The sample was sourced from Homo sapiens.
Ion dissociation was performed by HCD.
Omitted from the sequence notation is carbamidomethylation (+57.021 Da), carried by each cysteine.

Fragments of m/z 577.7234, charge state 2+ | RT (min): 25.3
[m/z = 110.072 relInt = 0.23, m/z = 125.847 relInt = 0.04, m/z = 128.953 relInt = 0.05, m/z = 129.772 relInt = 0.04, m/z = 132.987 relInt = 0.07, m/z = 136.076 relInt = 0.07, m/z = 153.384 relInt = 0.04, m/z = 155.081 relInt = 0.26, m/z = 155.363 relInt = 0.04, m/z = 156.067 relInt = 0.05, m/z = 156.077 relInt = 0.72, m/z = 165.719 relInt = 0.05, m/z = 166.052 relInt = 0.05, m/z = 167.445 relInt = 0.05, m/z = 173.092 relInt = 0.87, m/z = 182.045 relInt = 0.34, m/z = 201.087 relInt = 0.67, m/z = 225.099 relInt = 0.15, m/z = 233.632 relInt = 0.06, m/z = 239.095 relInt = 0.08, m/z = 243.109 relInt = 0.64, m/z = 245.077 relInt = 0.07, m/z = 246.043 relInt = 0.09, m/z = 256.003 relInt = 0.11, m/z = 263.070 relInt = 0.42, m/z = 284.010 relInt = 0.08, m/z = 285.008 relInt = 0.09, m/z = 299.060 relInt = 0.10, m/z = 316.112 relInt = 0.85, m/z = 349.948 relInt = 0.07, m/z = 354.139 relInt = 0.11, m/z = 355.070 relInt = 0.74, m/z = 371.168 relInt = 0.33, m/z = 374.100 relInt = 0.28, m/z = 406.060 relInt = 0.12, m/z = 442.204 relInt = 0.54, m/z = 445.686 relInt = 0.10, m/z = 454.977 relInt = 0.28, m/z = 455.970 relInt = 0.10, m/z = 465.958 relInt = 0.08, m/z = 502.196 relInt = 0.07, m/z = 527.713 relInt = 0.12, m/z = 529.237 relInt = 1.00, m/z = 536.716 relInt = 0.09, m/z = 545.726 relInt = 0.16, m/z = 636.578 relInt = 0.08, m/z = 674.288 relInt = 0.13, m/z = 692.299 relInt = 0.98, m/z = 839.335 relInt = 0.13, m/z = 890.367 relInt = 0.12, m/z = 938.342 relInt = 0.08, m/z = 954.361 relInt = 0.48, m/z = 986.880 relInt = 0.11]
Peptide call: AEDM(ox)YSAQSH
Reliability: 99%
PTMs: oxidation on M4
Formula: C46H67N13O20S
Calculated mass: 1153.4346 Da
Precursor error: -2.0 ppm
Measured neutral mass: 1153.432 Da
Order taken from the database: A1-E2
Marked peaks:
y5	529.237
y6	692.299
a2	173.092
b3	316.112
y1	156.077
b2	201.087
y2	243.109
y4	442.204
y8	954.361
int. DM(ox)	263.070
y3	371.168
Imm-H	110.072
p-CH4SO^2	545.726
y2-H2O	225.099
y6-H2O	674.288
y7	839.335
y8-CH4SO	890.367
y3-NH3	354.139
Imm-Y	136.076
int. ED	245.077